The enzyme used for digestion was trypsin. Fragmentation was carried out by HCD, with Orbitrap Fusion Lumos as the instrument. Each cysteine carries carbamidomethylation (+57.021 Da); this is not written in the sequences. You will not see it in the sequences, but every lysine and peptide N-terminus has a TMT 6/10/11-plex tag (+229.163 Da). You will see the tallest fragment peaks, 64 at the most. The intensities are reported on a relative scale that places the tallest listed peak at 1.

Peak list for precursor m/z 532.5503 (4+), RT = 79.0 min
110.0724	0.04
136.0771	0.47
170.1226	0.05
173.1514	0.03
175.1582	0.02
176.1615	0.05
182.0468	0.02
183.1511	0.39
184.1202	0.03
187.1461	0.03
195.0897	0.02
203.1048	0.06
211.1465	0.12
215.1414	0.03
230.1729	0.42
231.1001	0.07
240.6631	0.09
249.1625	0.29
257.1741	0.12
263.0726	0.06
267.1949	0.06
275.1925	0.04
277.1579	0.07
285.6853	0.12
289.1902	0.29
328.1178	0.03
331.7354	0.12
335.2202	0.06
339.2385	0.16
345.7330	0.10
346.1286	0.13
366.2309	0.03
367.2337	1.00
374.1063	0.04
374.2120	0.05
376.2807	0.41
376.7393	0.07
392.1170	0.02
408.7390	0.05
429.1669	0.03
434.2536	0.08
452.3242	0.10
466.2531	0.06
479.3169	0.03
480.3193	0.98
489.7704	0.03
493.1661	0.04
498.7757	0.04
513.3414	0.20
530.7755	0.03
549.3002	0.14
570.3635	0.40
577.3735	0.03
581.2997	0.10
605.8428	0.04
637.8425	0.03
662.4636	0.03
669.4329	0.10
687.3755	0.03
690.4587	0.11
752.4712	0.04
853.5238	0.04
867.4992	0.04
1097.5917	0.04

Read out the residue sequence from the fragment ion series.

Precursor: m/z 532.5503; charge: 4+; neutral mass: 2126.172 Da.

Take water plus a proton (19.018) as the start and read the y series from the C-terminus:
y1 376.2807: +357.2629 = K(+229.16)
y2 513.3414: +137.0607 = H
y3 570.3635: +57.0221 = G
y4 669.4329: +99.0694 = V
Interval from the last y ion to the full peptide (MH+): 1457.75 = a gap, not read here

Reading from the N-terminal end, the b series starts at a proton (1.007):
b1 367.2337: +366.2264 = H with the terminal +229.16
b2 480.3193: +113.0856 = L/I
b3 577.3735: +97.0542 = P
b4 690.4587: +113.0852 = L/I
b5 853.5238: +163.0651 = Y

b 853.5238 plus y 669.4329 differs from the neutral mass plus two protons by 605.23 = a gap, not read here

That gives HLPLY(605.23 Da)VGHK; these steps do not settle the rest. Each L may be isoleucine.

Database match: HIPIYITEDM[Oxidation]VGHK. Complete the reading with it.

605.23: ITEDM[Oxidation], 605.237 by calculation
Whole peptide: calculated 2126.160 Da, measured 2126.172.

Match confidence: 99%
Interpreted peaks:
  110.07 imm(H)
  136.08 imm(Y)
  183.15 int. IP-CO
  184.12 b1(2+)
  187.15 int. IT-CO
  195.09 int. GH
  203.10 int. TE-CO
  211.15 int. IP
  215.14 int. IT
  230.17 cleaved tag
  231.10 int. TE
  240.66 b2(2+)
  249.16 int. IY-CO
  257.17 y2(2+)
  263.07 int. DM[Oxidation]
  277.16 int. IY
  285.69 y3(2+)
  289.19 b3(2+)
  328.12 int. TED-H2O
  335.22 y4(2+)
  339.24 a1
  345.73 b4(2+)
  346.13 int. TED
  367.23 b1
  374.11 int. EDM[Oxidation]-H2O
  374.21 int. PIY
  376.28 y1
  376.74 y5-CH4SO(2+)
  392.12 int. EDM[Oxidation]
  408.74 y5(2+)
  434.25 y6-CH4SO(2+)
  452.32 a2
  466.25 y6(2+)
  480.32 b2
  493.17 int. TEDM[Oxidation]
  498.78 y7-CH4SO(2+)
  513.34 y2
  530.78 y7(2+)
  549.30 y8-CH4SO(2+)
  570.36 y3
  577.37 b3
  581.30 y8(2+)
  605.84 y9-CH4SO(2+)
  637.84 y9(2+)
  662.46 a4
  669.43 y4
  690.46 b4
  752.47 y5-CH4SO
  853.52 b5
  867.50 y6-CH4SO
  1097.59 y8-CH4SO